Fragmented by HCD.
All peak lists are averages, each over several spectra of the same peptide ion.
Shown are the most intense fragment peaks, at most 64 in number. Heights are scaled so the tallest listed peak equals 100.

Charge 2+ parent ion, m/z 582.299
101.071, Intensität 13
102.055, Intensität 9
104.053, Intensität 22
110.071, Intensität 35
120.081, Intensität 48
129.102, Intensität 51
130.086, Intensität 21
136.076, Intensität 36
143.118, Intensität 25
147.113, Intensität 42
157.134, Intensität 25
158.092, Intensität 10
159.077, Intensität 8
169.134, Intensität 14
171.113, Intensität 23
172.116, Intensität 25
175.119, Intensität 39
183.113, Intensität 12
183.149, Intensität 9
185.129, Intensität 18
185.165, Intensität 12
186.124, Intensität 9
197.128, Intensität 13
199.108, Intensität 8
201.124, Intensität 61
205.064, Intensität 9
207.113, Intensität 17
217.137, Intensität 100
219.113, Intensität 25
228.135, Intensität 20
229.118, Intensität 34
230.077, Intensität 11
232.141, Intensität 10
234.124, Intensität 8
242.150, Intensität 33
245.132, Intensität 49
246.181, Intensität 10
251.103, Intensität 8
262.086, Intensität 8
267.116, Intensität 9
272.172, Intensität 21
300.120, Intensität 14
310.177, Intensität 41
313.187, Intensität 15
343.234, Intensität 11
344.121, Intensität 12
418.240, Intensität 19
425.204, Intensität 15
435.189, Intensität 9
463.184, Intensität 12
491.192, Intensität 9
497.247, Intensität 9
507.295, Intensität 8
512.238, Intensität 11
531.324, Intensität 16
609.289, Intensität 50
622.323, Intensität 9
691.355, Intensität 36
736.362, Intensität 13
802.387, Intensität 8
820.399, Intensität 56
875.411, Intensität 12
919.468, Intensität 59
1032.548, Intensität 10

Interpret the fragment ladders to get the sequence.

A neutral mass of 1162.583 Da follows from the precursor at m/z 582.299 with charge 2+.

y series, read from the C-terminus, beginning at water plus a proton (19.018):
y1 175.119: +156.101 = R
y2 232.141: +57.022 = G
y(n) 418.240: +186.099 = a gap that could be W, or S + V
y(n) 531.324: +113.084 = L/I
y(n) 691.355: +160.031 = a gap that could be C + G
y(n) 820.399: +129.044 = E
y(n) 919.468: +99.069 = V
y(n) 1032.548: +113.080 = L/I
The whole peptide (MH+) lies 131.04 above the last y ion, matching M

Together the steps give MLVE[gap 160.031]L[gap 186.099]GR, with each open stretch written as its mass. L = Leu or Ile.

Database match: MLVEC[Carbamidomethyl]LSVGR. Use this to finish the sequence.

160.031 = C[Carbamidomethyl] (calculated 160.031)
186.099 = SV (calculated 186.100)
Its calculated mass is 1162.584 Da, and the precursor gives 1162.583.

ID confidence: confident, 99%
What each peak is: 175.12 (y1), 232.14 (y2), 418.24 (y4), 531.32 (y5), 691.36 (y6), 820.40 (y7), 919.47 (y8), 1032.55 (y9), 245.13 (b2), 158.09 (y1-NH3), 802.39 (y7-H2O), 217.14 (a2), 102.06 (immonium E), 104.05 (immonium M)